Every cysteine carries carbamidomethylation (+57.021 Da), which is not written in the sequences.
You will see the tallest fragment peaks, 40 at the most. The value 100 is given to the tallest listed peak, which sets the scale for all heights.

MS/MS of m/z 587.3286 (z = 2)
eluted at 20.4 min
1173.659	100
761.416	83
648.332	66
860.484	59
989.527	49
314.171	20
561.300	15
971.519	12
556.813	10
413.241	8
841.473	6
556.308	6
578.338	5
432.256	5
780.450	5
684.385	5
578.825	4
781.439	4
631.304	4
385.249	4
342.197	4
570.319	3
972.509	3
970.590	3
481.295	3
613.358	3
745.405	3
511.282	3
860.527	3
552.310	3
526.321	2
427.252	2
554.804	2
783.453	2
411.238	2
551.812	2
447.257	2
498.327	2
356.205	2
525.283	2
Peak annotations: b3 314.171 | b4 413.241 | y3 432.256 | a5 498.327 | b5 526.321 | y9^2+ 551.812 | y4 561.300 | b6 613.358 | y5-NH3 631.304 | y5 648.332 | y6 761.416 | y7 860.484 | y8-H2O 971.519 | y8-NH3 972.509 | y8 989.527
Peptide call: ALEVLSEEKR (prob. 99%)
PTMs: none | Molecular formula: C50H88N14O18 | Monoisotopic mass: 1172.6401 Da | Precursor error: +2.2 ppm | Explained intensity: 64% | Bond coverage: 7 of 9 | Taxon: Brucella abortus | Observed mass: 1172.643 Da

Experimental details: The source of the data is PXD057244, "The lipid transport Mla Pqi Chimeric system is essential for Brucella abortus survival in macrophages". The biological material was derived from Brucella abortus. The study characterises Mpc, a lipid transport complex with homology to the Mla and Pqi systems, in Brucella abortus, looking at its roles in envelope stress tolerance, macrophage survival and outer membrane vesicle lipid composition. This proteomics dataset is a Strep-tag pull-down of MpcA from a strain carrying chromosomal MpcA-StrepTag, used to identify its interaction partners. Sample details: material: cell lysate; extract: Strep-tag affinity pull-down of MpcA (MagStrep XT beads). Protease used: trypsin. Acquisition instrument: timsTOF Pro.